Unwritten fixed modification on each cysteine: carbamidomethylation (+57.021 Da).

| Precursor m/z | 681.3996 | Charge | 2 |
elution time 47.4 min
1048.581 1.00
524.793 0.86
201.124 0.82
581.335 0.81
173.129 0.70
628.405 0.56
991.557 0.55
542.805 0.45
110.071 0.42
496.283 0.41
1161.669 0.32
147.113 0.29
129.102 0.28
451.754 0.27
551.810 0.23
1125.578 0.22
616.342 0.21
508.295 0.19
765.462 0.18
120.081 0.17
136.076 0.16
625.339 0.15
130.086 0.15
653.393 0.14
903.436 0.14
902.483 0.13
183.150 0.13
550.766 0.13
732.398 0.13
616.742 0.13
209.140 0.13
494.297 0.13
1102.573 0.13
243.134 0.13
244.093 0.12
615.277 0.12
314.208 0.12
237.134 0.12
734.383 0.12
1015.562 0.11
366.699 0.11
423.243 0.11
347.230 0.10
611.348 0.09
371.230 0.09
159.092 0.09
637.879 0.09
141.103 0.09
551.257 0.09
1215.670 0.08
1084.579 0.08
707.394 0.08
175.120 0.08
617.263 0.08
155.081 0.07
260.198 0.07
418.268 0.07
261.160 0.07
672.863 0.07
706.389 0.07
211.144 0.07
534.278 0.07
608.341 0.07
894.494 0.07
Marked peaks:
  147.11 y1+
  260.20 y2+
  347.23 y3+
  418.27 y4+
  628.41 y6+
  765.46 y7+
  991.56 y9+
  496.28 y9++
  1048.58 y10+
  524.79 y10++
  1161.67 y11+
  581.34 y11++
  637.88 y12++
  201.12 b2+
  314.21 b3+
  371.23 b4+
  734.38 b7+
  1015.56 b10+
  1215.67 b12+
  608.34 b12++
  129.10 y1-H2O+
  130.09 y1-NH3+
  1084.58 b11-H2O+
  173.13 a2+
  706.39 a7+
  155.08 int GP
  183.15 int PL-CO
  211.14 int PL
  110.07 imm H
Proposed sequence: SLLGPEHPLASLK
Confidence: probable
PTMs: none
Error: +9.7 ppm
Matched intensity: 64%
Termini: one end was not made by the enzyme
Residues whose order the peaks leave open: P5-E6, P8-L9

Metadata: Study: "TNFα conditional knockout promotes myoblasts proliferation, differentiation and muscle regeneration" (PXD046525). The sample comes from Mus musculus. Nuclear/cytoplasmic protein kit extraction, sonication, acetone precipitation, trypsin digestion, DTT/IAA; nanoLC (EASY-nLC 1200, 25 cm C18, 90 min gradient) on Orbitrap Exploris 480 with FAIMS (-45/-65 V), DDA top-25 HCD. Conditions of this sample: material: primary myoblasts; genotype: floxed control (Tnf flox); time: 2 days differentiation; extract: nuclear protein fraction. The digesting enzyme was trypsin. MS/MS on Orbitrap Exploris 480, fragmentation by HCD.